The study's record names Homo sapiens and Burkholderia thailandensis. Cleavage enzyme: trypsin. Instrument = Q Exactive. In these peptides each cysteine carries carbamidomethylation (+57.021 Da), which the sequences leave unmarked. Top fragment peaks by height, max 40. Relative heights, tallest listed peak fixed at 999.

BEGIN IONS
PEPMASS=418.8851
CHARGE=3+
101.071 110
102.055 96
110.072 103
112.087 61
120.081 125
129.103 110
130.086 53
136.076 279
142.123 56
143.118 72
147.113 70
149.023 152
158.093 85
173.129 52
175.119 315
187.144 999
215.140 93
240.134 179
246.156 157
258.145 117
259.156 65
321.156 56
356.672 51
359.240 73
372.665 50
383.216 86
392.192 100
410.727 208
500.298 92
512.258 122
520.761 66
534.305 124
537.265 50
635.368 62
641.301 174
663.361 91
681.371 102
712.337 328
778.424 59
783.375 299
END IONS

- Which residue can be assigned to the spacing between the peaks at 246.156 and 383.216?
  Gap: 137.060 | Match: histidine (H) | Residue mass: 137.059

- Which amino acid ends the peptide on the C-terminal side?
  That is arginine (R).

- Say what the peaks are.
  Imm-E (102.055), Imm-H (110.072), Imm-R-NH3 (112.087), y1-NH3 (158.093), y1 (175.119), a2 (187.144), b2 (215.140), internal-IGS-H2O (240.134), y2 (246.156), internal-IGS (258.145), y5^2 (321.156), y6^2 (356.672), y3 (383.216), y7^2 (392.192), y4 (512.258), y10^2 (520.761), y5 (641.301), y6 (712.337), y7 (783.375)

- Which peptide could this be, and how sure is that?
  TIGSLAAEEHAR, 0.99

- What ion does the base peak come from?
  The m/z 187.144 peak is a2, meaning the first 2 residues (TI), charge 1+, minus CO.

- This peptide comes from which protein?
  phosphoenolpyruvate--protein phosphotransferase (C7S16_6902, A0AAW9CQJ0, Burkholderia thailandensis), residues 245 to 256.